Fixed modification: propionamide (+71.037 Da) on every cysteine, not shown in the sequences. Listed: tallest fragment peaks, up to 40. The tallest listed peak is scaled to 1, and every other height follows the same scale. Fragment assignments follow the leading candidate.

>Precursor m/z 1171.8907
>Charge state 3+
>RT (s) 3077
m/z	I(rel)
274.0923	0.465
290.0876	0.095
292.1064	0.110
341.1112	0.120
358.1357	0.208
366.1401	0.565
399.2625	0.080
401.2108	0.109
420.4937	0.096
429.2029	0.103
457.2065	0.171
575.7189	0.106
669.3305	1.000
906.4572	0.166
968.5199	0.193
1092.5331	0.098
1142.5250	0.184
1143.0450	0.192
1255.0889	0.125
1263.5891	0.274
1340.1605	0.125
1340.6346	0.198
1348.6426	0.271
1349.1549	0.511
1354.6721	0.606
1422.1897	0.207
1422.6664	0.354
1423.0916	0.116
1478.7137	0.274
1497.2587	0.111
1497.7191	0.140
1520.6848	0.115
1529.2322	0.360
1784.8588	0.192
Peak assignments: 669.3305 (y6); 1354.6721 (y13); 1349.1549 (y26++ M+1); 1529.2322 (y29++); 1263.5891 (y24++); 1478.7137 (y28++); 1348.6426 (y26++); 358.1357 (b4); 1422.1897 (y27++); 968.5199 (y9); 1142.5250 (y22++); 457.2065 (b5); 906.4572 (y17++); 1340.1605 (y26-NH3++); 1255.0889 (y24-NH3++); 341.1112 (b4-NH3); 401.2108 (y3)
Hits:
#1 NADGVTLM[+15.9949]GINQTGDQASQNKPSSDLSVPGNPER: probable
PTMs: oxidation on M8
Molecular formula: C142H233N45O57S
Theoretical neutral mass: 3512.6438 Da
Intensity explained: 61%
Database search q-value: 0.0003
Protein: Protein kinase C and casein kinase substrate in neurons 2 (PACSIN2, Q1RMR9)
Residues: 320-353
Organism: Bos taurus
Neutral mass: 3512.650 Da

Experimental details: The sample was prepared from Bos taurus. Sample conditions: strain: German Holstein; material: kidney cortex and medulla; medium: total mixed ration, 15% crude protein. Peptides were produced with trypsin as the protease. The mass spectrometer used for acquisition was Q Exactive HF.